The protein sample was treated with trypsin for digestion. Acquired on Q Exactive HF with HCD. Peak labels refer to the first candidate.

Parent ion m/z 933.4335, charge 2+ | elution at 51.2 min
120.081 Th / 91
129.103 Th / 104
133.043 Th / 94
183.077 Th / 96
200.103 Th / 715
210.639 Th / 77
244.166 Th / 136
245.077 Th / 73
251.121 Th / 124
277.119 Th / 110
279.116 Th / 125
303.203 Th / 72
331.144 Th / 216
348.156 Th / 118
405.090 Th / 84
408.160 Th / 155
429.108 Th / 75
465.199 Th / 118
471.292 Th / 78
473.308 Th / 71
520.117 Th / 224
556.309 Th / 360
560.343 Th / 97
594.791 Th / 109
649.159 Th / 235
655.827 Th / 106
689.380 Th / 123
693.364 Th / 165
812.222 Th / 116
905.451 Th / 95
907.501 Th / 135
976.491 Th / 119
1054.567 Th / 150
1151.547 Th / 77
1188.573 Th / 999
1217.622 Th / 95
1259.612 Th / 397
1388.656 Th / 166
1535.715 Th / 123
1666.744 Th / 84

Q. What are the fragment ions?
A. 303.203: y3 +GVK; 473.308: y5 +GL; 560.343: y6 +S; 689.380: y7 +E; 905.451: y9 +TD; 976.491: y10 +A; 1188.573: y12 +PD; 594.791: y12++; 1259.612: y13 +A; 1388.656: y14 +E; 1535.715: y15 +F; 1666.744: y16 +M; 200.103: b2 +AQ; 331.144: b3 +M; 129.103: y1-H2O; 183.077: b2-NH3; 245.077: internal DE; 251.121: internal MF-CO; 277.119: internal FE; 279.116: internal MF; 348.156: internal FEA; 408.160: internal MFE; 120.081: Imm-F

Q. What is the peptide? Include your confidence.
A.
#1 AQMFEAPDATDESGLGVK | 99%

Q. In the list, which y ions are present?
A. y3, y5, y6, y7, y9, y10, y12, y13, y14, y15 and y16.

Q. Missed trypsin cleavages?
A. Zero.

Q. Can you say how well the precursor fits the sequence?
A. Error +0.6 ppm vs. calculated m/z 933.4329.

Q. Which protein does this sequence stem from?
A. Vacuolar protein-sorting-associated protein 25 (LOC116294673, A0A6P8HZS5, Actinia tenebrosa), residues 162 to 179.